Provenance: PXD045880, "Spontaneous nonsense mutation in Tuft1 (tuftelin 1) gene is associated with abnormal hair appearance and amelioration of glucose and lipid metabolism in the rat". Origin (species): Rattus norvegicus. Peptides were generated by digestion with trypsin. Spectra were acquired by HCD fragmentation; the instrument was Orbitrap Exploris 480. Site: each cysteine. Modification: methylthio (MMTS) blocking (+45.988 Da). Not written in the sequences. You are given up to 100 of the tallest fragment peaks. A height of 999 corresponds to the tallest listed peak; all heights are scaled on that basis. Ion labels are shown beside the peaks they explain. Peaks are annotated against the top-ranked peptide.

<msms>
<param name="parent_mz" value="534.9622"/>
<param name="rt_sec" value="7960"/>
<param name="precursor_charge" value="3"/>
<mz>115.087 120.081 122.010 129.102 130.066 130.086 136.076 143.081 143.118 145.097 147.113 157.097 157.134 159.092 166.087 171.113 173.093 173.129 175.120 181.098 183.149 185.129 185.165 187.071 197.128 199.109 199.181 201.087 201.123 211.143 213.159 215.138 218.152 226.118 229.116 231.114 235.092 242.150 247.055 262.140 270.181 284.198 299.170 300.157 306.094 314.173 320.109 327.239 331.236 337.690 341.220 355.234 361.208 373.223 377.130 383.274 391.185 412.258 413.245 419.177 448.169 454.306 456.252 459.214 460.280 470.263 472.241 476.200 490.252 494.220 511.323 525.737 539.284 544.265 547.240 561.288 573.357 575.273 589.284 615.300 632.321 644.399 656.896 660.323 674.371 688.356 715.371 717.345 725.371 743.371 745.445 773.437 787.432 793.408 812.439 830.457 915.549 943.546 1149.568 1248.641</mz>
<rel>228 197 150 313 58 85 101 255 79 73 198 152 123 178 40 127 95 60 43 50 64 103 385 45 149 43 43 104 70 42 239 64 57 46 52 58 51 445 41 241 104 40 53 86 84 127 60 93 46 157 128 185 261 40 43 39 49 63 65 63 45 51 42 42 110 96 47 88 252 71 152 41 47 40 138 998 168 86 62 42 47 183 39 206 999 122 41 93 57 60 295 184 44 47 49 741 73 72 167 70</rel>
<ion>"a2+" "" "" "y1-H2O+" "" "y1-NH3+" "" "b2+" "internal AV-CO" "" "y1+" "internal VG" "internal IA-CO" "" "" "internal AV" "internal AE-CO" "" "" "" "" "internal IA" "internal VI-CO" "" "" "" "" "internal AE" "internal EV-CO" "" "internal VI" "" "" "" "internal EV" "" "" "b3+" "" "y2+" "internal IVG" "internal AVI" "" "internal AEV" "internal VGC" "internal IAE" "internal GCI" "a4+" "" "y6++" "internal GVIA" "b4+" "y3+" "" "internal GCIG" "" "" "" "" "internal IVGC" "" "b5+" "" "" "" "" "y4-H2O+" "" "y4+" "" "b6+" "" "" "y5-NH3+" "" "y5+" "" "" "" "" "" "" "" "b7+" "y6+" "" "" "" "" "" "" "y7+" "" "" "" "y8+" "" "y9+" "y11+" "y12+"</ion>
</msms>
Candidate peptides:
* AAVIVGCIGVIAEVDK | firm, 99%
Modified residues: only the fixed ones | Formula: C70H123N17O21S2 | Mass error: +7.9 ppm | Intensity explained: 67% | Backbone bonds with an ion: 14 of 15 | Organism: Rattus norvegicus | Measured neutral mass: 1601.865 Da | Stretches of unproven order: none